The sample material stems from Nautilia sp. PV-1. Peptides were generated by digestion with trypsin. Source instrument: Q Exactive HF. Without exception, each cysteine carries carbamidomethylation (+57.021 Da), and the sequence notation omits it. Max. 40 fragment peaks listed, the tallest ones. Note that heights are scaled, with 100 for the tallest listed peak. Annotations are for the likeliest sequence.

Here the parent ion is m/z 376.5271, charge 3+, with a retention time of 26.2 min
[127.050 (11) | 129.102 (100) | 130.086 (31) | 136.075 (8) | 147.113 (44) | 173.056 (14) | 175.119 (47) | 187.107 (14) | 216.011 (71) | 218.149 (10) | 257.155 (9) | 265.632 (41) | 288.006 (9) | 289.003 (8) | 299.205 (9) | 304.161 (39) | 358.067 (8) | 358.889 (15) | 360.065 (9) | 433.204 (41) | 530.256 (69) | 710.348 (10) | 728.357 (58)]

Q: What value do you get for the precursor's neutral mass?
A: Evaluating 3 × (m/z − 1.00728) gives 1126.559 Da.

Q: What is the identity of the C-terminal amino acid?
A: Arginine [R].

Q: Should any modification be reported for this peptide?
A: No, none.

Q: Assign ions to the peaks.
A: 173.056 b2; 175.119 y1; 265.632 y4^2+; 304.161 y2; 433.204 y3; 530.256 y4; 710.348 y6-H2O; 728.357 y6

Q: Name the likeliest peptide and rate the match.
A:
1. GDVKPTPEER, probability 99%

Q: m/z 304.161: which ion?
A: m/z 304.161 represents y2, namely the last 2 residues (ER), charge 1+.

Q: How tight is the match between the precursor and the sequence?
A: By calculation the m/z is 376.5279, which means an error of -2.1 ppm.

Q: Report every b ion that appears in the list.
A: b2.

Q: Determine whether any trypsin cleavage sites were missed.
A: Missed cleavages: none.